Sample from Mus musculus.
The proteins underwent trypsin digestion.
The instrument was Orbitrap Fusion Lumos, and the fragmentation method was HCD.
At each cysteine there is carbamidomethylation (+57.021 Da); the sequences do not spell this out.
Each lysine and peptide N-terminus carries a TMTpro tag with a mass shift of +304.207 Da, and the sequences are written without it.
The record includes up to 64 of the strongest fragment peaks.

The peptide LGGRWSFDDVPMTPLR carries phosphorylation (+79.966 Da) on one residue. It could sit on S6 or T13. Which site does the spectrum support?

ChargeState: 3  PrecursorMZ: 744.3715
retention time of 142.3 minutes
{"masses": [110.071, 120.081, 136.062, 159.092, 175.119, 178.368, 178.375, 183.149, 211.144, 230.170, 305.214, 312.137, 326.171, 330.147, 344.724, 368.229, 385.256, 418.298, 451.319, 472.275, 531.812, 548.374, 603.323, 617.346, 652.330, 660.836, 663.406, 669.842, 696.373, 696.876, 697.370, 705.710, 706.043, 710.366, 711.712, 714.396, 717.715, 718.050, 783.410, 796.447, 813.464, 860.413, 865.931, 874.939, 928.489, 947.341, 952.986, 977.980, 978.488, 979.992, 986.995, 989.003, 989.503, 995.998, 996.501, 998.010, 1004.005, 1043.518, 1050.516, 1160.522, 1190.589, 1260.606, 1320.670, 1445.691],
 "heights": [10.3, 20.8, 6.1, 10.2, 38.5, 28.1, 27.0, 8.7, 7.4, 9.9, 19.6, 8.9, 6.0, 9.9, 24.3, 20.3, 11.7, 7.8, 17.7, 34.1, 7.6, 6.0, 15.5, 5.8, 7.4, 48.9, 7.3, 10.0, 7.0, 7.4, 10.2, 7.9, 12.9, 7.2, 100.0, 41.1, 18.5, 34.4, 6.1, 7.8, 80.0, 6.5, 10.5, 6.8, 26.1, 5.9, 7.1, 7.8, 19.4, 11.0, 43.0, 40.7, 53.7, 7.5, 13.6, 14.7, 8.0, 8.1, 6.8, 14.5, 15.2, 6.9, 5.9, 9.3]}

The modification is located at S6, i.e. LGGRWS[Phospho]FDDVPMTPLR. What is seen for y6 at 714.396, y7 at 813.464 and y8 at 928.489 fits S6 and does not fit T13.

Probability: 99%
Annotation: 120.08 is immonium F | 159.09 is immonium W | 175.12 is y1 | 183.15 is internal-PL-CO | 211.14 is internal-PL | 305.21 is tag ion | 312.14 is internal-PMT-H2O | 330.15 is internal-PMT | 344.72 is b4++ | 368.23 is y3-NH3 | 385.26 is y3 | 418.30 is b1 | 472.28 is b6-H3PO4++ | 603.32 is b8-H3PO4++ | 617.35 is y5 | 660.84 is b9-H3PO4++ | 697.37 is y6-NH3 | 710.37 is b10-H3PO4++ | 711.71 is parent-H3PO4+++ | 714.40 is y6 | 813.46 is y7 | 874.94 is b13-H3PO4++ | 928.49 is y8 | 1043.52 is y9 | 1190.59 is y10 | 1320.67 is b9-H3PO4 | 1445.69 is y12-H3PO4